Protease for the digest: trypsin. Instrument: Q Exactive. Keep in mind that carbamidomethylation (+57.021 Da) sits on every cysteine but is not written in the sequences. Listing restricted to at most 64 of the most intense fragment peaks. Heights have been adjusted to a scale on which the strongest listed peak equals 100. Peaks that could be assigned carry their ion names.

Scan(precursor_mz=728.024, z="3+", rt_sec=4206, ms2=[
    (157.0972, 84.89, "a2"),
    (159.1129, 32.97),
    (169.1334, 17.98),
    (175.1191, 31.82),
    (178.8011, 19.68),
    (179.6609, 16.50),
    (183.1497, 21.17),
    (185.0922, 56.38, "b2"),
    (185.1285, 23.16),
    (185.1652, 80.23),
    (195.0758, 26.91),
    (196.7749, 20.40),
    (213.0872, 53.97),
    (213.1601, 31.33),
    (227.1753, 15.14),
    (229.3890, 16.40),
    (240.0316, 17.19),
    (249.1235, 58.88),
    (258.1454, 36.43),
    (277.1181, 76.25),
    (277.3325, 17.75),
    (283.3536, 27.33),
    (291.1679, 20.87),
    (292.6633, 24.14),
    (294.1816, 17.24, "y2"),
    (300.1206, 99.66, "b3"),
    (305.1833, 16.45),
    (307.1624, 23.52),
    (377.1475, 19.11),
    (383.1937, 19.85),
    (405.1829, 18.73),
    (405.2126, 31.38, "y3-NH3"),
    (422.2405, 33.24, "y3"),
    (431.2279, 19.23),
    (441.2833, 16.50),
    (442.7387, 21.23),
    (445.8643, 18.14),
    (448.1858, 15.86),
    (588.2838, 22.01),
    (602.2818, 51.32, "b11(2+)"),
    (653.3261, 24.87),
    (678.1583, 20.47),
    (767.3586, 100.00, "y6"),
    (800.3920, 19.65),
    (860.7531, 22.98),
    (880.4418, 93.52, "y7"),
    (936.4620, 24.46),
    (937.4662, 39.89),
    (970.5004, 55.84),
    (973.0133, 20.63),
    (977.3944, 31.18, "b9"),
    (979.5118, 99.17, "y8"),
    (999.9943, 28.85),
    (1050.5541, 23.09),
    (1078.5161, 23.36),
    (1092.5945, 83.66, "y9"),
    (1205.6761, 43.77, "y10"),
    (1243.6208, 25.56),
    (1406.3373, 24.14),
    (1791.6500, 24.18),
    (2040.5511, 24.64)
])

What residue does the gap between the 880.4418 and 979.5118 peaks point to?
Subtraction gives 99.0700, which matches the residue mass of valine (V) (99.0684).

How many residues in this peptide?
A total of 19 residues.

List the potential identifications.
- SPDMQGSHHLLVISEEQFK: almost certain, 99%

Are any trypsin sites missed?
No.

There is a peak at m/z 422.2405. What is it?
m/z 422.2405 = y3; the last 3 residues (QFK), charge 1+.